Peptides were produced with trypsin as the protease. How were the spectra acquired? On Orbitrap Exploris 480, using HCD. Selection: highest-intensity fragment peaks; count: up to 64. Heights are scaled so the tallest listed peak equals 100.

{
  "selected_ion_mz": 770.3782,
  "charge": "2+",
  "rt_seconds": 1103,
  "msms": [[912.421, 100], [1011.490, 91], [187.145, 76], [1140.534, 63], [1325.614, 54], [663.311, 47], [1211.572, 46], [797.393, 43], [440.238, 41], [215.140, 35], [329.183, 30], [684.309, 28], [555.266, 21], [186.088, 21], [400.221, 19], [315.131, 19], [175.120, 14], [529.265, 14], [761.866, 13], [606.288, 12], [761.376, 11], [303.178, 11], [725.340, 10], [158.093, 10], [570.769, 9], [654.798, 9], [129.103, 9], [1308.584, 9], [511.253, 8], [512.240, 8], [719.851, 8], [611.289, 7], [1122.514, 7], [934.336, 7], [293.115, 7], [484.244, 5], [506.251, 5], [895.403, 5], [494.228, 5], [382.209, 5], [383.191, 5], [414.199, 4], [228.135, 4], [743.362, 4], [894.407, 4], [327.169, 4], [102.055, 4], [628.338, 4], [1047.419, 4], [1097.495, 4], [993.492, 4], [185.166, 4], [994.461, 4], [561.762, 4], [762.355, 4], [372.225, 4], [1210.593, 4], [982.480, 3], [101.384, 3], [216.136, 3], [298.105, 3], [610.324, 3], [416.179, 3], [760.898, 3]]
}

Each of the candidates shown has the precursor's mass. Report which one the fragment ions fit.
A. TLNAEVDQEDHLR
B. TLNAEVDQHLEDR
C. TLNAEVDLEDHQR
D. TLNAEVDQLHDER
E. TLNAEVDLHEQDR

Answer: C (TLNAEVDLEDHQR).

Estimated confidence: 99%
Identified fragments: {"immonium E": 102.055, "y1-NH3": 158.093, "y1": 175.120, "internal NA": 186.088, "a2": 187.145, "b2": 215.140, "internal LN": 228.135, "y2": 303.178, "internal NAE": 315.131, "b3": 329.183, "a4": 372.225, "b4-H2O": 382.209, "b4-NH3": 383.191, "b4": 400.221, "internal NAEV": 414.199, "y3": 440.238, "y8++": 506.251, "b5-H2O": 511.253, "b5-NH3": 512.240, "b5": 529.265, "y4": 555.266, "y9-H2O++": 561.762, "y9++": 570.769, "y10++": 606.288, "b6-H2O": 610.324, "b6": 628.338, "y11-NH3++": 654.798, "y11++": 663.311, "y5": 684.309, "y12++": 719.851, "b7": 743.362, "p-H2O++": 761.376, "p-NH3++": 761.866, "y6": 797.393, "y7-H2O": 894.407, "y7-NH3": 895.403, "y7": 912.421, "y8-NH3": 994.461, "y8": 1011.490, "y9-H2O": 1122.514, "y9": 1140.534, "y10": 1211.572, "y11-NH3": 1308.584, "y11": 1325.614}